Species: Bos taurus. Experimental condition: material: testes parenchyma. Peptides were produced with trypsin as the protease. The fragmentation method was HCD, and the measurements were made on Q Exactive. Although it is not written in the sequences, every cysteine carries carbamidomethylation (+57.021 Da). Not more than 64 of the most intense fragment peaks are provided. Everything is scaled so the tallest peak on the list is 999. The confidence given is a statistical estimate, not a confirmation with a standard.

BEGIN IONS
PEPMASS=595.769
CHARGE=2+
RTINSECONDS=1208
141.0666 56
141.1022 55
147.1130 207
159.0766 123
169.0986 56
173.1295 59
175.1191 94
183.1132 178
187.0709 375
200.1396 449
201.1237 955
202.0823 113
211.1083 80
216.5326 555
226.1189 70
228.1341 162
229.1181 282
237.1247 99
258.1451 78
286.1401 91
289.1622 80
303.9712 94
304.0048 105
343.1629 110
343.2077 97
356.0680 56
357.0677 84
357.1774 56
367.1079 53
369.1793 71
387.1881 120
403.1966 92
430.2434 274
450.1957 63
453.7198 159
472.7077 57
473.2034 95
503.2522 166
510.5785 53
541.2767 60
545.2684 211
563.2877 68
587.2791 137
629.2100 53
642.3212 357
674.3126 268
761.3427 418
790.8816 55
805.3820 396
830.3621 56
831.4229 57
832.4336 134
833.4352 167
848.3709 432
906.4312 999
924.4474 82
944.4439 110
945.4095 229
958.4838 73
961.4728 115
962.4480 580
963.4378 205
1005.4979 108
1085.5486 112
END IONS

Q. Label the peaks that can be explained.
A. 175.1191 = y1, 343.2077 = y3, 430.2434 = y4, 545.2684 = y5, 674.3126 = y6, 761.3427 = y7, 848.3709 = y8, 229.1181 = b2, 343.1629 = b3, 830.3621 = y8-H2O, 472.7077 = y9-H2O 2+, 473.2034 = y9-NH3 2+, 211.1083 = b2-H2O, 201.1237 = a2

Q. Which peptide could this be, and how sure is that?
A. DLNSSEDSPAR
P(correct): 0.99

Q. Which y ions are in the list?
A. y1, y3, y4, y5, y6, y7 and y8.

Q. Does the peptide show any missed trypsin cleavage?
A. Zero.